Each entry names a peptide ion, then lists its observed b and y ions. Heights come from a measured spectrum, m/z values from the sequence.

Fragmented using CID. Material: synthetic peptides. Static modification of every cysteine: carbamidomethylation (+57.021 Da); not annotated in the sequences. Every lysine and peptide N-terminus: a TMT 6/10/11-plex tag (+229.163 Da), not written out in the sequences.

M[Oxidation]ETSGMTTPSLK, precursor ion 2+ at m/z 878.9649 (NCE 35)
376.276(26%) = y1 | 377.206(8%) = b1 | 489.360(10%) = y2 | 503.794(2%) = y7²⁺ | 506.248(10%) = b2 |
532.305(1%) = y8²⁺ | 576.392(3%) = y3 | 607.296(8%) = b3 | 673.445(100%) = y4 | 694.328(8%) = b4 |
751.349(7%) = b5 | 774.492(23%) = y5 | 882.390(2%) = b6 | 983.438(13%) = b7 | 1006.580(8%) = y7 |
1063.602(18%) = y8 | 1084.485(30%) = b8 | 1150.634(19%) = y9 | 1251.682(25%) = y10 | 1268.570(4%) = b10 |
1380.724(12%) = y11 | 1381.654(19%) = b11

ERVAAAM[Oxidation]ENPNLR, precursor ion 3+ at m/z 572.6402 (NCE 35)
499.299(2%) = y4 | 551.769(100%) = y10²⁺ | 609.311(2%) = b9²⁺ | 613.342(2%) = y5 | 714.859(2%) = b11²⁺ |
771.401(1%) = b12²⁺

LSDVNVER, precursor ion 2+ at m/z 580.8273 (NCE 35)
175.119(15%) = y1 | 304.162(1%) = y2 | 343.254(12%) = b1 | 403.230(3%) = y3 | 430.286(4%) = b2 |
517.273(4%) = y4 | 545.313(100%) = b3 | 616.341(96%) = y5 | 644.382(9%) = b4 | 731.368(5%) = y6 |
758.425(28%) = b5 | 818.400(26%) = y7 | 857.493(21%) = b6 | 986.536(59%) = b7

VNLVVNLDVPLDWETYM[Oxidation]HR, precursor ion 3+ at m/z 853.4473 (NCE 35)
312.178(3%) = y2 | 329.239(4%) = b1 | 426.687(2%) = y6²⁺ | 443.282(5%) = b2 | 459.213(4%) = y3 |
519.727(13%) = y7²⁺ | 556.366(12%) = b3 | 577.240(9%) = y8²⁺ | 622.277(12%) = y4 | 633.782(5%) = y9²⁺ |
655.434(41%) = b4 | 682.309(100%) = y10²⁺ | 723.324(26%) = y5 | 731.843(40%) = y11²⁺ | 754.502(36%) = b5 |
789.356(16%) = y12²⁺ | 845.898(4%) = y13²⁺ | 868.545(15%) = b6 | 902.920(3%) = y14²⁺ | 952.454(3%) = y15²⁺ |
981.629(8%) = b7 | 1038.446(11%) = y7 | 1058.530(2%) = y17²⁺ | 1096.656(40%) = b8 | 1115.552(6%) = y18²⁺ |
1153.473(8%) = y8 | 1192.612(20%) = b18²⁺ | 1195.725(59%) = b9 | 1266.557(4%) = y9 | 1292.778(1%) = b10 |
1363.610(42%) = y10 | 1405.862(4%) = b11 | 1462.678(2%) = y11 | 1520.889(5%) = b12 | 1577.705(2%) = y12

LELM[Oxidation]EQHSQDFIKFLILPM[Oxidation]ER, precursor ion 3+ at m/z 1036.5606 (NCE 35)
472.297(20%) = b2 | 548.250(40%) = y4 | 585.381(20%) = b3 | 661.334(40%) = y5 | 774.418(20%) = y6 |
826.494(100%) = y11²⁺ | 861.459(20%) = b5 | 991.553(40%) = y14²⁺ | 1111.090(40%) = b14²⁺ | 1124.111(20%) = y16²⁺ |
1167.632(60%) = b15²⁺ | 1224.174(100%) = b16²⁺ | 1280.716(40%) = b17²⁺ | 1318.693(20%) = y19²⁺ | 1456.694(60%) = b10 |
1467.281(40%) = b20²⁺

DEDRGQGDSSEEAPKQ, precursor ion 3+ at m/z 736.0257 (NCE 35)
301.197(3%) = y3²⁺ | 336.716(1%) = y4²⁺ | 345.197(11%) = b1 | 373.188(5%) = b4²⁺ | 401.698(2%) = b5²⁺ |
465.728(2%) = b6²⁺ | 474.240(10%) = b2 | 494.238(4%) = b7²⁺ | 504.334(8%) = y2 | 551.752(100%) = b8²⁺ |
552.790(56%) = y8²⁺ | 589.267(29%) = b3 | 595.268(4%) = b9²⁺ | 601.387(51%) = y3 | 638.784(5%) = b10²⁺ |
672.424(29%) = y4 | 702.844(1%) = y11²⁺ | 703.305(29%) = b11²⁺ | 745.368(3%) = b4 | 767.826(36%) = b12²⁺ |
801.467(17%) = y5 | 802.389(6%) = b5 | 803.345(36%) = b13²⁺ | 809.405(37%) = y13²⁺ | 851.871(2%) = b14²⁺ |
866.919(16%) = y14²⁺ | 930.448(7%) = b6 | 931.440(17%) = y15²⁺ | 1017.541(19%) = y7 | 1030.500(2%) = b15²⁺ |
1102.496(5%) = b8 | 1104.573(44%) = y8 | 1276.622(1%) = y10 | 1405.603(1%) = b11 | 1461.702(2%) = y12 |
1534.646(2%) = b12 | 1605.683(3%) = b13